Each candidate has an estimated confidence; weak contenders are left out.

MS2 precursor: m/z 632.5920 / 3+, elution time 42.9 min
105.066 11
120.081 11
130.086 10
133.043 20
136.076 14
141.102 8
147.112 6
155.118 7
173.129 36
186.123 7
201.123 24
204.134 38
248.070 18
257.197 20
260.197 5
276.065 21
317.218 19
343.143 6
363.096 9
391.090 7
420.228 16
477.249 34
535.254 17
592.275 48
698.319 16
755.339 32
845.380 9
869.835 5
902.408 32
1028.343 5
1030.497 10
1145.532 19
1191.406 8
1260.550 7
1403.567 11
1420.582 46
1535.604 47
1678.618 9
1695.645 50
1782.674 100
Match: LSC[Carbamidomethyl]DC[Carbamidomethyl]DDKFYD[Carbamidomethyl]C[Carbamidomethyl]LK
Match confidence: outside chance
Runners-up: LSC[Carbamidomethyl]DC[Carbamidomethyl]DDKFYDC[Carbamidomethyl]LK[Carbamidomethyl] [outside chance]; LSC[Carbamidomethyl]DC[Carbamidomethyl]DDK[Carbamidomethyl]FYDC[Carbamidomethyl]LK [outside chance]
The site of the modification is ambiguous.
Peaks accounted for for the leading candidate:
* 120.081 = imm F
* 130.086 = y1-NH3
* 133.043 = imm C(cam)
* 136.076 = imm Y
* 147.112 = y1
* 173.129 = a2
* 201.123 = b2
* 248.070 = internal-SC[Carbamidomethyl]
* 260.197 = y2
* 276.065 = internal-C[Carbamidomethyl]D
* 343.143 = b3-H2O
* 363.096 = internal-SC[Carbamidomethyl]D
* 391.090 = internal-DC[Carbamidomethyl]D
* 420.228 = y3
* 592.275 = y4
* 755.339 = y5
* 902.408 = y6
* 1030.497 = y7
* 1145.532 = y8
* 1260.550 = y9
* 1403.567 = y10-NH3
* 1420.582 = y10
* 1535.604 = y11
* 1678.618 = y12-NH3
* 1695.645 = y12
* 1782.674 = y13

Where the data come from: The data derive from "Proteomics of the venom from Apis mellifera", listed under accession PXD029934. Material from Apis mellifera was analysed. Sample conditions: material: crude venom. The proteins had been digested by trypsin. The data come from Q Exactive HF-X.